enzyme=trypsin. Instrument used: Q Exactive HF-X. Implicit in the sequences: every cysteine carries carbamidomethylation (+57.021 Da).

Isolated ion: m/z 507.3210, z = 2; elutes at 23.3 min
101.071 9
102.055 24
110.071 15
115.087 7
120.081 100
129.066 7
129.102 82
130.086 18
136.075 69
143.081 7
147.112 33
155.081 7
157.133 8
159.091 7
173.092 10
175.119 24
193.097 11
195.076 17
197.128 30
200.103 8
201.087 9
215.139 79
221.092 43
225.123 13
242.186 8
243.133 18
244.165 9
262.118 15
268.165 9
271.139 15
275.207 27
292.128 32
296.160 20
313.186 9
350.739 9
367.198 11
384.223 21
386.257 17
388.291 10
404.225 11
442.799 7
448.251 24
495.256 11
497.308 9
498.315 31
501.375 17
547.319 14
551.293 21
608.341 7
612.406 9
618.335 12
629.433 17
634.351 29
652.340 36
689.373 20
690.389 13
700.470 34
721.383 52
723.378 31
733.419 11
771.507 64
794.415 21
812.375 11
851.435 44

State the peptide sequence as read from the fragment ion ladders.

The neutral mass is 1012.627 Da for the 2+ precursor at m/z 507.3210.

The y series is read from the C-terminus and starts from water plus a proton (19.018):
y1 147.112: +128.094 = K
y2 275.207: +128.095 = K
y3 388.291: +113.084 = L/I
y4 501.375: +113.084 = L/I
y5 629.433: +128.058 = Q
y6 700.470: +71.037 = A
y7 771.507: +71.037 = A
From: last y ion; to: whole peptide (MH+); difference: 242.13 = a mass that would fit E + L/I, or K + N

The steps fix {242.13}AAQLLKK, where a mass stands for residues that they leave open. Each L may be isoleucine.

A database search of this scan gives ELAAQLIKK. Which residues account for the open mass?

Gap 242.13 -> EL (242.127)
The whole peptide comes to 1012.628 Da, against 1012.627 measured.

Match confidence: 0.99
Peak annotations: y1 (147.112); y2 (275.207); y3 (388.291); y4 (501.375); y5 (629.433); y6 (700.470); y6(2+) (350.739); y7 (771.507); y7(2+) (386.257); y8(2+) (442.799); b2 (243.133); y1-H2O (129.102); y1-NH3 (130.086); y5-NH3 (612.406); b2-H2O (225.123); b3-H2O (296.160); b4-H2O (367.198); b5-H2O (495.256); b6-H2O (608.341); a1 (102.055); a2 (215.139); precursor-H2O(2+) (498.315); int AAQ (271.139); int AQL (313.186); int LAAQ (384.223); imm. Q (101.071)